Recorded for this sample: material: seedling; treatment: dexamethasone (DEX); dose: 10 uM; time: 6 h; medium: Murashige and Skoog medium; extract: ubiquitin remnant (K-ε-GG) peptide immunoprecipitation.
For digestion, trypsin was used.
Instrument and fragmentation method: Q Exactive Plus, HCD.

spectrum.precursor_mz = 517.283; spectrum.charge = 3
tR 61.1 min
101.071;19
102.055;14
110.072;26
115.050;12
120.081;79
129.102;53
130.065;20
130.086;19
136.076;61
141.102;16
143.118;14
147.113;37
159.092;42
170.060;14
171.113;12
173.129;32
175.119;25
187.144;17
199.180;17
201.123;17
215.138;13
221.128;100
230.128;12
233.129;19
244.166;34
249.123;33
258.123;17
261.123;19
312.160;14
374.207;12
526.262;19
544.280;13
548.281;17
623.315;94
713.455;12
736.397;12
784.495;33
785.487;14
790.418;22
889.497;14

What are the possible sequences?
PYITSVVK[+114.0429]NTWK [near certain]

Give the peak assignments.
129.102 y1-H2O; 130.086 y1-NH3; 136.076 imm Y; 147.113 y1; 159.092 imm W; 233.129 a2; 261.123 b2; 374.207 b3; 544.280 b5-H2O; 548.281 y4; 790.418 y5